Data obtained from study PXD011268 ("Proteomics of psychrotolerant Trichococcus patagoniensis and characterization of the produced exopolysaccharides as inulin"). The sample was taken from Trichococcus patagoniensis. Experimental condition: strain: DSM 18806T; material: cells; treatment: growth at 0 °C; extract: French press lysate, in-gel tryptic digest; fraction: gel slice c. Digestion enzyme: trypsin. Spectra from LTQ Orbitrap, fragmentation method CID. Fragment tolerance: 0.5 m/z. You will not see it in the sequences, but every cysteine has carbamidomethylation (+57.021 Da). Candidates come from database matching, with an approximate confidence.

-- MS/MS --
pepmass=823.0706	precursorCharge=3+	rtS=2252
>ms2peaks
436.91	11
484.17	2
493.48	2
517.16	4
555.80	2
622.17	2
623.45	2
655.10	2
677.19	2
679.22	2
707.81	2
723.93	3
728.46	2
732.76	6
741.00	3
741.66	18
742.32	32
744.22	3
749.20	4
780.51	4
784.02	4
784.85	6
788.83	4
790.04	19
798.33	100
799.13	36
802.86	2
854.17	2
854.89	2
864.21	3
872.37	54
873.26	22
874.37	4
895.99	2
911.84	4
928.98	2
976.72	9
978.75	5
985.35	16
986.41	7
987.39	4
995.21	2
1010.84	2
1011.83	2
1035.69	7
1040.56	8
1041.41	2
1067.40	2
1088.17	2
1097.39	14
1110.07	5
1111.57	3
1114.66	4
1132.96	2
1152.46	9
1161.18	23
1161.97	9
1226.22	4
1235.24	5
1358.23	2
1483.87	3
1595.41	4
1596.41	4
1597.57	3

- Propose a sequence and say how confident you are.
  RFGIECTFVDQELPEEEIQK
Match probability: 99%

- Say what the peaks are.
  m/z 517.16: y4
m/z 872.37: y7
m/z 436.91: y7++
m/z 985.35: y8
m/z 864.21: b7
m/z 677.19: b11++
m/z 742.32: b12++
m/z 798.33: b13++
m/z 1040.56: b17++
m/z 1161.18: b19++
m/z 1097.39: y9-NH3 or b18++
m/z 1152.46: b19-NH3++ or b19-H2O++
m/z 873.26: y7 isotope
m/z 986.41: y8 isotope

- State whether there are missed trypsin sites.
  After R1; 1 in total.

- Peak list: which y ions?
  y4, y7 and y8.

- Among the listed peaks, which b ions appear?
  b7, b11, b12, b13, b17 and b19.